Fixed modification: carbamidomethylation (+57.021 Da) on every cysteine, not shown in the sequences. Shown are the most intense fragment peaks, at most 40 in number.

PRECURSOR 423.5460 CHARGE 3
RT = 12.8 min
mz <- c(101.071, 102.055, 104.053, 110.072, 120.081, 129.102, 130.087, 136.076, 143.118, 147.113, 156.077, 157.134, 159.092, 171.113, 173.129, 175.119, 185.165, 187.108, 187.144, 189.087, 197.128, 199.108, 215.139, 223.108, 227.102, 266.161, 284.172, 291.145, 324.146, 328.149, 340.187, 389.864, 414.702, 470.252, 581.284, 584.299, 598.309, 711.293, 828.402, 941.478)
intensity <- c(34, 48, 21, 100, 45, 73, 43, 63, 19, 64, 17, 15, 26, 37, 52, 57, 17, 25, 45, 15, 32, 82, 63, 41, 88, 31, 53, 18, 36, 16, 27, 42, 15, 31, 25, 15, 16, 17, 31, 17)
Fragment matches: y1 +K at 147.113; y2 +H at 284.172; y3 +W at 470.252; y4 +Q at 598.309; y6 +TE at 828.402; y6^2 at 414.702; y7 +L at 941.478; y9^2 +PE at 584.299; y9^3 at 389.864; b2 +TP at 199.108; b3 +E at 328.149; y1-18 at 129.102; y1-17 at 130.087; y2-18 at 266.161; y4-17 at 581.284; y4-17^2 at 291.145; a2 at 171.113; int. PEL at 340.187; Imm-Q at 101.071; Imm-E at 102.055; Imm-H at 110.072; Imm-W at 159.092
Best hit: TPELTEQWHK
Probability: 0.99
Modified residues: none; Matched intensity: 56%; Cleavages seen: 8 of 9; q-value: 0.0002; Source protein: Aspartate aminotransferase, cytoplasmic (AAT2, P23542); Protein positions: 313-322; Termini: one end was not made by the enzyme; Order not fixed by the main ion series: T5-E6

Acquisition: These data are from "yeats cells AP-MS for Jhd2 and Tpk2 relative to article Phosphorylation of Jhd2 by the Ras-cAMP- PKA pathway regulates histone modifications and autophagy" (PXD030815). organism=Saccharomyces cerevisiae. Experimental condition: material: affinity-purified protein complexes from cell lysate; medium: YPD rich medium; time: grown to OD600 1.0; extract: anti-FLAG or IgG bead affinity purification, on-bead trypsin digest. Digestion was done with trypsin. Mass spectrometer Q Exactive HF, fragmentation HCD.